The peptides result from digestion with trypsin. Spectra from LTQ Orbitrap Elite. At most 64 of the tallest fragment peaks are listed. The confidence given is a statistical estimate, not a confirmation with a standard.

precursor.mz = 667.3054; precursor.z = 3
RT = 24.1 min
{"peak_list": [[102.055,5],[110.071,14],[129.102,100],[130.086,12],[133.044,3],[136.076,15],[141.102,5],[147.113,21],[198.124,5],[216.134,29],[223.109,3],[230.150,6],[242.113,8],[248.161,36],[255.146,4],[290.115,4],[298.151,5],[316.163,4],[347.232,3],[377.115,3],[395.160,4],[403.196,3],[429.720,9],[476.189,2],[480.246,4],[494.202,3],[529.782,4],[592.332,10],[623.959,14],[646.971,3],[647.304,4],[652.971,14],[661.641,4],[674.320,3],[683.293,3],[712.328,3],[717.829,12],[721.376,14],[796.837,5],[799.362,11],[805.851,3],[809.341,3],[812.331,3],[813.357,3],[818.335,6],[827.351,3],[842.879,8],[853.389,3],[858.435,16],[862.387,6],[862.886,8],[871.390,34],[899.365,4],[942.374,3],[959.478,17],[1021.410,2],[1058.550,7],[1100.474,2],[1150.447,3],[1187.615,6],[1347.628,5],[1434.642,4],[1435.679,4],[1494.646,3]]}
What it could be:
#1 [+43.0058]-SKGSYSC[+57.0215]EVTHEGSTVTK (0.75)
#2 SK[+43.0058]GSYSC[+57.0215]EVTHEGSTVTK (0.10)
Positional isomers that this scan does not fully resolve.
Observed mass: 1998.894 Da
Ion assignments, taking the likeliest candidate:
- 147.113: y1
- 248.161: y2
- 347.232: y3
- 592.332: y6
- 721.376: y7
- 858.435: y8
- 429.720: y8^2
- 959.478: y9
- 480.246: y9^2
- 1058.550: y10
- 529.782: y10^2
- 1347.628: y12
- 674.320: y12^2
- 1434.642: y13
- 717.829: y13^2
- 799.362: y14^2
- 842.879: y15^2
- 871.390: y16^2
- 623.959: y17^3
- 316.163: b3
- 403.196: b4
- 942.374: b8
- 827.351: b15^2
- 129.102: y1-H2O
- 130.086: y1-NH3
- 230.150: y2-H2O
- 862.387: y16-H2O^2
- 862.886: y16-NH3^2
- 242.113: b2-NH3
- 298.151: b3-H2O
- 818.335: b15-H2O^2
- 661.641: p-NH3^3
- 377.115: internal SC[+57.0215]E
- 395.160: internal GSYS
- 102.055: immonium E
- 110.071: immonium H
- 133.044: immonium C(cam)
- 136.076: immonium Y